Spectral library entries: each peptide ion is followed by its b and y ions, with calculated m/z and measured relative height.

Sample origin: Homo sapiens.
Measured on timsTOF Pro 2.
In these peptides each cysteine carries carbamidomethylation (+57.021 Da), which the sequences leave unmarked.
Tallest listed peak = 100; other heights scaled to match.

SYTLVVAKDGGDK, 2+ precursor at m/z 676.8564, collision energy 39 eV
251.103:22 (b2) / 319.161:25 (y3) / 352.150:21 (b3) /
376.183:26 (y4) / 465.234:19 (b4) / 491.210:47 (y5) /
564.303:11 (b5) / 619.305:15 (y6) / 663.371:19 (b6) /
690.342:47 (y7) / 789.410:100 (y8) / 862.503:12 (b8) /
888.479:34 (y9) / 977.530:13 (b9) / 1001.563:23 (y10) /
1091.573:8 (b11) / 1102.610:16 (y11) / 1206.600:17 (b12)

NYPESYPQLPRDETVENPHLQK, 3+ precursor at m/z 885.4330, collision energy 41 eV
278.114:57 (b2) / 375.166:44 (b3) / 504.209:67 (b4) /
591.241:84 (b5) / 622.367:48 (y5) / 838.442:41 (y14++) /
865.453:51 (y7) / 950.997:64 (y16++) / 964.521:55 (y8) /
1032.529:40 (y17++) / 1076.045:55 (y18++) / 1140.566:53 (y19++) /
1189.093:100 (y20++) / 1189.552:45 (b10)

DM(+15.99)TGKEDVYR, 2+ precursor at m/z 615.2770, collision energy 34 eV
263.070:81 (b2) / 364.117:98 (b3) / 421.139:100 (b4) /
552.278:80 (y4) / 678.276:87 (b6) / 681.320:87 (y5) /
866.437:44 (y7) / 967.484:67 (y8)

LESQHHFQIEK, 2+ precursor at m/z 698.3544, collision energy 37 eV
389.239:26 (y3) / 517.298:100 (y4) / 595.283:22 (b5) /
664.366:82 (y5) / 732.342:74 (b6) / 801.425:53 (y6) /
1007.469:71 (b8) / 1153.575:71 (y9) / 1282.617:47 (y10)

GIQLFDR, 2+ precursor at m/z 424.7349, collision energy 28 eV
290.146:63 (y2) / 412.255:36 (b4) / 437.214:93 (y3) /
550.298:50 (y4) / 678.357:100 (y5)

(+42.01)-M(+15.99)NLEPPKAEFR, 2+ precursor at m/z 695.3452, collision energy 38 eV
304.096:96 (b2) / 322.187:30 (y2) / 417.180:49 (b3) /
522.267:25 (y4) / 546.223:63 (b4) / 650.362:80 (y5) /
747.415:75 (y6) / 844.468:100 (y7) / 939.460:55 (b8) /
973.510:74 (y8) / 1086.594:31 (y9)

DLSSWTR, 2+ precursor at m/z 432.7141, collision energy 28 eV
316.150:34 (b3) / 462.246:36 (y3) / 549.278:92 (y4) /
636.310:100 (y5) / 690.309:38 (b6) / 749.394:38 (y6)

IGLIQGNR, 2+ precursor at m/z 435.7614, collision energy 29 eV
284.197:26 (b3) / 289.162:43 (y2) / 346.183:42 (y3) /
397.281:18 (b4) / 474.242:85 (y4) / 587.326:57 (y5) /
700.410:28 (y6) / 757.432:100 (y7)